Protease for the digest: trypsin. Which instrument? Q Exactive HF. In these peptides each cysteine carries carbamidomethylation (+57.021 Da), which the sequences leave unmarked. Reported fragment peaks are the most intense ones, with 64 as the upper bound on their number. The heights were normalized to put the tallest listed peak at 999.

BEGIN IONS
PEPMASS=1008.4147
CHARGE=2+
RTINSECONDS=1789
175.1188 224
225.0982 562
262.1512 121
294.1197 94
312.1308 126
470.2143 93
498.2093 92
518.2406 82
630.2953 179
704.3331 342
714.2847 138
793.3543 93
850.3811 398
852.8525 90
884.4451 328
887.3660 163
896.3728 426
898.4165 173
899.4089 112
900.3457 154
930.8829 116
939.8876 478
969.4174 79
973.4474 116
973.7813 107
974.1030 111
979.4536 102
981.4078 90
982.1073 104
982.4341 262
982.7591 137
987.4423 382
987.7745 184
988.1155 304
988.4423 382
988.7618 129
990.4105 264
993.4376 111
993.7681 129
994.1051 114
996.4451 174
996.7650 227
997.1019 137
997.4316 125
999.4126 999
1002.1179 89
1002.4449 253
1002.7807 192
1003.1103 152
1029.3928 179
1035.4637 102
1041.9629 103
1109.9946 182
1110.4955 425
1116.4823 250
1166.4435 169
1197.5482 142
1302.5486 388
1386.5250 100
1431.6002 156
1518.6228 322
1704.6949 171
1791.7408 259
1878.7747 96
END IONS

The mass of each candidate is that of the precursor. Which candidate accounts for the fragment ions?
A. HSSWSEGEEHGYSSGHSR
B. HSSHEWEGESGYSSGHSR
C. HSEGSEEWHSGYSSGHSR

Choice A (HSSWSEGEEHGYSSGHSR).

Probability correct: 0.99
Marked peaks: parent-H2O^2 999.4126 | b2 225.0982 | y17^2 939.8876 | y16^2 896.3728 | y8 850.3811 | y12 1302.5486 | y9 isotope 988.4423 | y9 987.4423 | y14 1518.6228 | y16 1791.7408 | y10 1116.4823 | y1 175.1188 | y6 630.2953 | b9 1029.3928 | y15 1704.6949 | b10 1166.4435 | y16-H2O^2 887.3660 | y13 1431.6002 | b8 900.3457 | b6 714.2847 | b3 312.1308 | y2 262.1512 | y17-H2O^2 930.8829 | b12 1386.5250 | y17 1878.7747 | b3-H2O 294.1197 | y7 793.3543 | a4 470.2143 | b4 498.2093 | y15^2 852.8525